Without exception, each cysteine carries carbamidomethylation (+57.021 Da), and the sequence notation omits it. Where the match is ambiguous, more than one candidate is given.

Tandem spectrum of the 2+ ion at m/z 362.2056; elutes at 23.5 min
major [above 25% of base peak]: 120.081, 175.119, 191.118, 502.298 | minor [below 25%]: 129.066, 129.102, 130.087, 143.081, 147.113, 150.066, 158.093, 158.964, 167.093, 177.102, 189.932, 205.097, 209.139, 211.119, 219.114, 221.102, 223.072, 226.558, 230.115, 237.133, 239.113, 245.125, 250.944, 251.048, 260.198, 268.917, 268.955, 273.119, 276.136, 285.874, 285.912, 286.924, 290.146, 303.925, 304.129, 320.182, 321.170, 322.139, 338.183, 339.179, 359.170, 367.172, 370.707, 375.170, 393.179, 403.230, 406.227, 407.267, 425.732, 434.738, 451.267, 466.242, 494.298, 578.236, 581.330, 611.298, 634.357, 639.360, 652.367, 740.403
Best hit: AASSFLK
Match confidence: confident
Modifications: none
Monoisotopic mass: 722.3963 Da
Error: +0.5 ppm
Intensity explained: 39%
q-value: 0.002
Protein match: Cytochrome b-c1 complex subunit 2, mitochondrial (FOMPIDRAFT_1023992, S8E5T2)
Neutral mass: 722.397 Da
Fragment assignments: 120.081 (imm F), 129.102 (y1-H2O), 130.087 (y1-NH3), 143.081 (b2), 147.113 (y1), 230.115 (b3), 260.198 (y2), 304.129 (int SSF-H2O), 322.139 (int SSF), 393.179 (int ASSF), 407.267 (y3), 494.298 (y4), 581.330 (y5), 634.357 (y6-H2O), 652.367 (y6)

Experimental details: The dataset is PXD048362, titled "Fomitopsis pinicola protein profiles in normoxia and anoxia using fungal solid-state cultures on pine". Sample source (organism): Fomitopsis pinicola. The protease used was trypsin. The instrument used was Orbitrap Exploris 480.